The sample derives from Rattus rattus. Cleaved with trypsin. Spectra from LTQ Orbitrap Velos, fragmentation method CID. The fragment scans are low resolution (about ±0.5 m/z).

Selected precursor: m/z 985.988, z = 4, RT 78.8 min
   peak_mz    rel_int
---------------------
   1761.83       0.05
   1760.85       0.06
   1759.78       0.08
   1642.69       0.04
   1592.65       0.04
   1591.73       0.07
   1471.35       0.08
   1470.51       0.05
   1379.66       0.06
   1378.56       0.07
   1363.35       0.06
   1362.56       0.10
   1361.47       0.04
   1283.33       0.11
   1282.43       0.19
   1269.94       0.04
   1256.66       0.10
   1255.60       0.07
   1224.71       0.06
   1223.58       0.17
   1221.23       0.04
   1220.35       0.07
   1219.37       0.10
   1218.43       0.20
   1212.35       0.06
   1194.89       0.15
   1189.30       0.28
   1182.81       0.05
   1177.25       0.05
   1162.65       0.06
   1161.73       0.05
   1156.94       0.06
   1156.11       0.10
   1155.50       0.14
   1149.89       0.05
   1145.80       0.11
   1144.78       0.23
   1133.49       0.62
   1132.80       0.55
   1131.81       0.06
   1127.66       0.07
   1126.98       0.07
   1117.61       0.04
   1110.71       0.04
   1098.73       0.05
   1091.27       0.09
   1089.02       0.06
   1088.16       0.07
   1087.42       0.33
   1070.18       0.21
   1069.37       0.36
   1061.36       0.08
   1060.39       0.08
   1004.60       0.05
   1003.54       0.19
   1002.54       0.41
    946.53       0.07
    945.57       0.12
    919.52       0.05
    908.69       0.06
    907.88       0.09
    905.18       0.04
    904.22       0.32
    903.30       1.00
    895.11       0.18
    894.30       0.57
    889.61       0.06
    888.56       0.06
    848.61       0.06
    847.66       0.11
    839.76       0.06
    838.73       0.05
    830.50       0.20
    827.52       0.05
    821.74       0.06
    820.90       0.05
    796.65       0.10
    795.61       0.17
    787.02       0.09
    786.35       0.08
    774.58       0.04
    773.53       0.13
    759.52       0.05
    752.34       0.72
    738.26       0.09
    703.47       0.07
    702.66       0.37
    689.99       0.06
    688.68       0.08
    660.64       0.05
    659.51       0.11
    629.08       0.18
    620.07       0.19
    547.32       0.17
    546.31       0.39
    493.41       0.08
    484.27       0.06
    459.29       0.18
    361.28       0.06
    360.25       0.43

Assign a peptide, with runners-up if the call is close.
[+304.2054]-TLELSHLSAFVSSQPTGLDFQC[+57.0215]SEGGDNLSVGQR (0.99)

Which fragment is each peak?
360.25  y3
361.28  y3 iso1
459.29  y4
493.41  b6++
546.31  y5
547.32  y5 iso1
629.08  b9++
659.51  y6
660.64  y6 iso1
689.99  y13++
702.66  b10++
752.34  b11++
773.53  y7
774.58  y7 iso1
795.61  b12++
827.52  y15++
830.50  b5-H2O
888.56  y8
903.30  b14++
945.57  y9
946.53  y9 iso1
1002.54  y10
1003.54  y10 iso1
1069.37  y20++
1087.42  b18++
1098.73  b7
1133.49  y21++
1144.78  b19++
1218.43  b20++
1256.66  b9
1282.43  b21++
1362.56  b22++

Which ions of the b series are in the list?
b6, b7, b9, b10, b11, b12, b14, b18, b19, b20, b21 and b22.

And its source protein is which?
ATP-binding cassette sub-family C member 3 (Abcc3, O88563, Rattus norvegicus), residues 1393 to 1426.

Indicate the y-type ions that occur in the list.
y3, y4, y5, y6, y7, y8, y9, y10, y13, y15, y20 and y21.

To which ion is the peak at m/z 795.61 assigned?
At m/z 795.61: b12++, corresponding to the first 12 residues (TLELSHLSAFVS), charge 2+.